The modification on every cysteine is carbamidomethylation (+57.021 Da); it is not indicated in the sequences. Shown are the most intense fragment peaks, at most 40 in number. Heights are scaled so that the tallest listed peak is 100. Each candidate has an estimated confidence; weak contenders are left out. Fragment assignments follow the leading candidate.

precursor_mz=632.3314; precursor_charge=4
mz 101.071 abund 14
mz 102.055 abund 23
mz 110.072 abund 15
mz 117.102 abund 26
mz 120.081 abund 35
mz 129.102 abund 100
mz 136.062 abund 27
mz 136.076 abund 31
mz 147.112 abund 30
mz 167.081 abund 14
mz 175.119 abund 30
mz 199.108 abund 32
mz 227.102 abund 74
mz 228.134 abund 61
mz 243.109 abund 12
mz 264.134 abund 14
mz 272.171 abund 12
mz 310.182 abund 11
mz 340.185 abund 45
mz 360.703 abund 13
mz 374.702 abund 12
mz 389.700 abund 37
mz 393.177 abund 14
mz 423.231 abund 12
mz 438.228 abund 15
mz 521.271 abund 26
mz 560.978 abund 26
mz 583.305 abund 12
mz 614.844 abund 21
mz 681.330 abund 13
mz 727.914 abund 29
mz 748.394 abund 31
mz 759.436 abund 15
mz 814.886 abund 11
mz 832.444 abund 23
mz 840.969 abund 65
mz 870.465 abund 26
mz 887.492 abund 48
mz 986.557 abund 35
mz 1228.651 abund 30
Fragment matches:
immonium Q: 101.07
immonium E: 102.06
y1-H2O: 129.10
y1: 147.11
internal PE-CO: 199.11
internal PE: 227.10
b2: 228.13
internal NQ: 243.11
b6-H3PO4^2+: 310.18
internal PEI: 340.19
b7-H3PO4^2+: 374.70
b8-H3PO4^2+: 423.23
y14^3+: 560.98
y10^2+: 614.84
y12^2+: 727.91
b7-H3PO4: 748.39
y6: 759.44
y14-NH3^2+: 832.44
y14^2+: 840.97
y7-NH3: 870.47
y7: 887.49
y8: 986.56
y10: 1228.65
Top hit: VQKS(+79.97)PPEPEIINQVQQNELKK
Certainty: 99%
Share of listed intensity explained: 69% | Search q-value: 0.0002 | Source protein: Phosphatidylinositide phosphatase SAC2 (INPP5F, Q9Y2H2) | Location: 1100-1120 | Species: Homo sapiens | Measured neutral mass: 2525.296 Da | Stretches of unproven order: V1-Q2, K3-E7, P8-E9, N12-Q13, Q16-K20

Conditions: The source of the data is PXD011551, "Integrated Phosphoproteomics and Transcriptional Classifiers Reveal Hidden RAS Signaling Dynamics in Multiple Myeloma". Sample organism: Homo sapiens. Sample conditions: health: multiple myeloma; strain: AMO-1; extract: phosphopeptide enrichment (Fe3+-IMAC). Digestion was done with trypsin. Acquired on Q Exactive Plus with HCD.